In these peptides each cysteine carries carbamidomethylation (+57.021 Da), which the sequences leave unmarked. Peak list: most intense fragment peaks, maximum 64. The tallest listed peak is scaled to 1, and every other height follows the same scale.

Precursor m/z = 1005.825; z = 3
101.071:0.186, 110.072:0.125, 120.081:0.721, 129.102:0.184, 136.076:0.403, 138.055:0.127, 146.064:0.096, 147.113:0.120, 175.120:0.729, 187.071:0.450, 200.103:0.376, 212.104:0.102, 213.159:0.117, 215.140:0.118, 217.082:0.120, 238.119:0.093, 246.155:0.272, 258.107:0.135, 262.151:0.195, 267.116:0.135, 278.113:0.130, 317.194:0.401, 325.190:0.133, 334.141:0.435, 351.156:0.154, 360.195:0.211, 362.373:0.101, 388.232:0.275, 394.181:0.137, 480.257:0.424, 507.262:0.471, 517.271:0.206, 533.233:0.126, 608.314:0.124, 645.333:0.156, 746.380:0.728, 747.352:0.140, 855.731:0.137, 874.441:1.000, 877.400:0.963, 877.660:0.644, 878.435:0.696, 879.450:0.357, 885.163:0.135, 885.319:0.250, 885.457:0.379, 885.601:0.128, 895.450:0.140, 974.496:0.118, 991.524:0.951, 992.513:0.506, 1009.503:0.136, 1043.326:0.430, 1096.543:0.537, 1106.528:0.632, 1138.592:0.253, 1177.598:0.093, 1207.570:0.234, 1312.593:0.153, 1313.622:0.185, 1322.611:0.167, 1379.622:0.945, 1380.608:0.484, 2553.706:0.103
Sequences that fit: {"FPGTNTFLIFGEAQLGDTTMQTQEAAAR": "99%"}
PTMs: none | Elemental formula: C132H203N35O44S | Monoisotopic mass: 3014.4444 Da | Bonds covered: 15 of 27 | Protein: Nascent polypeptide associated complex subunit, putative (Tb09.211.0120, Q38EE8) | Position in protein: 72-99
Marked peaks:
101.071:0.186 "immonium Q", 110.072:0.125 "?", 120.081:0.721 "immonium F", 129.102:0.184 "?", 136.076:0.403 "?", 138.055:0.127 "?", 146.064:0.096 "?", 147.113:0.120 "?", 175.120:0.729 "y1", 187.071:0.450 "int(GE)", 200.103:0.376 "int(AQ)", 212.104:0.102 "?", 213.159:0.117 "?", 215.140:0.118 "?", 217.082:0.120 "int(DT)", 238.119:0.093 "?", 246.155:0.272 "y2", 258.107:0.135 "int(QE)", 262.151:0.195 "?", 267.116:0.135 "?", 278.113:0.130 "?", 317.194:0.401 "y3", 325.190:0.133 "?", 334.141:0.435 "int(FGE)", 351.156:0.154 "?", 360.195:0.211 "?", 362.373:0.101 "?", 388.232:0.275 "y4", 394.181:0.137 "?", 480.257:0.424 "?", 507.262:0.471 "?", 517.271:0.206 "y5", 533.233:0.126 "?", 608.314:0.124 "?", 645.333:0.156 "y6", 746.380:0.728 "y7", 747.352:0.140 "b7-H2O", 855.731:0.137 "?", 874.441:1.000 "y8", 877.400:0.963 "?", 877.660:0.644 "?", 878.435:0.696 "b8", 879.450:0.357 "?", 885.163:0.135 "?", 885.319:0.250 "?", 885.457:0.379 "?", 885.601:0.128 "?", 895.450:0.140 "?", 974.496:0.118 "b9-NH3", 991.524:0.951 "b9", 992.513:0.506 "?", 1009.503:0.136 "?", 1043.326:0.430 "?", 1096.543:0.537 "?", 1106.528:0.632 "y10", 1138.592:0.253 "b10", 1177.598:0.093 "b11-H2O", 1207.570:0.234 "y11", 1312.593:0.153 "?", 1313.622:0.185 "?", 1322.611:0.167 "y12", 1379.622:0.945 "y13", 1380.608:0.484 "?", 2553.706:0.103 "?"

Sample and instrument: The sample was prepared from Trypanosoma brucei. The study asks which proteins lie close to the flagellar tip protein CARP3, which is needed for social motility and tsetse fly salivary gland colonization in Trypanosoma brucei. Sample details: material: cells; time: bloodstream form. The protein sample was treated with trypsin for digestion. Instrument of acquisition: Q Exactive. Fragment peaks have been charge-reduced to 1+ wherever their charge could be determined.